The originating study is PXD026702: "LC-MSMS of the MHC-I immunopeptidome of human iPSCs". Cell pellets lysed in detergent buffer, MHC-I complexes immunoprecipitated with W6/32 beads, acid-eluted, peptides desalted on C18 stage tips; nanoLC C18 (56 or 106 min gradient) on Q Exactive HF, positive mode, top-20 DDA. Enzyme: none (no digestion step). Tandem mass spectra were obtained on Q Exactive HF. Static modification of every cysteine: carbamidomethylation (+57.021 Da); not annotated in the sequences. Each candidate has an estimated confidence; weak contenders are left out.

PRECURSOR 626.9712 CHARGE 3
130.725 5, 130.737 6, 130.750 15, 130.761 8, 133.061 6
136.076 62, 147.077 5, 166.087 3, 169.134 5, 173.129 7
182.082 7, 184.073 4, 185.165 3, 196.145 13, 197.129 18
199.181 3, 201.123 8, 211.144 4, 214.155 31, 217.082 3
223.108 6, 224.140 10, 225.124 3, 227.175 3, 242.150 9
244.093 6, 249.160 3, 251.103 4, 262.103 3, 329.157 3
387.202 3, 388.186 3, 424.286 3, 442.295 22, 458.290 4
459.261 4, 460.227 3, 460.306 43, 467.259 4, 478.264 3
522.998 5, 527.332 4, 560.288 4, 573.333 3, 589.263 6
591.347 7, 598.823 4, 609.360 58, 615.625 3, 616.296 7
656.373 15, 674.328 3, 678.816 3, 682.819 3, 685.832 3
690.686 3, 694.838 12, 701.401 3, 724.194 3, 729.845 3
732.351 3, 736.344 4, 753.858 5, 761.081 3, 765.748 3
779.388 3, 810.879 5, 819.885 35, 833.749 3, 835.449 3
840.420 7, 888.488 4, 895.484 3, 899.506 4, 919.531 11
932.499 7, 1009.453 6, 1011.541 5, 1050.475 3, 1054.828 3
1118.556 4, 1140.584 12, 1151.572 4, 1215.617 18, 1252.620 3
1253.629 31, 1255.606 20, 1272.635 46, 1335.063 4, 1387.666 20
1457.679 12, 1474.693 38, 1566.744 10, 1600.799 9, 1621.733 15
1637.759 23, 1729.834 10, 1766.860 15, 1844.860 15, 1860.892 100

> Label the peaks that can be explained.
133.06: y1; 262.10: y2; 932.50: y8; 1118.56: y10; 1215.62: y11; 1272.64: y12; 1387.67: y13; 1474.69: y14; 1637.76: y15; 242.15: b2; 244.09: y2-H2O; 1255.61: y12-NH3; 1457.68: y14-NH3; 224.14: b2-H2O; 225.12: b2-NH3; 387.20: b3-H2O; 388.19: b3-NH3; 589.26: b5-H2O; 1729.83: b16-NH3; 214.16: a2; 136.08: immonium Y

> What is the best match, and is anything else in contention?
QIYSDGPGEALRAMKEN (0.99)

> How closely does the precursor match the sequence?
Calc. m/z 626.9720, error -1.3 ppm.

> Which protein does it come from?
ATP-dependent RNA helicase DDX3X (DDX3X, O00571), residues 241 to 257.

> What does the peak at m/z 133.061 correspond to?
The ion observed at m/z 133.061 is y1. It represents the last residue (N), charge 1+.